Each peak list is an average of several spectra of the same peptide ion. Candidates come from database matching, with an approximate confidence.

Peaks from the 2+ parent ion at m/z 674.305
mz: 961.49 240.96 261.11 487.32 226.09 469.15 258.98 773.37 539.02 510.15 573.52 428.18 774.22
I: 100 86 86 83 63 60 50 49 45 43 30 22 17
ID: EEQSTESAPQNK, 90%
Modified residues: none
Chemical formula: C53H86N16O25
Calculated mass: 1346.5950 Da
Intensity explained: 51%
Residues whose order the peaks leave open: S4-T5, E6-Q10, N11-K12
Peak annotations:
mz,ion
240.96,b2-18
258.98,b2
261.11,y2
773.37,y7
961.49,y9

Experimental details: This sample is of Zea mays origin. Fragment ions were generated by HCD. Fragments were measured at unit resolution, so match them within 0.5 m/z.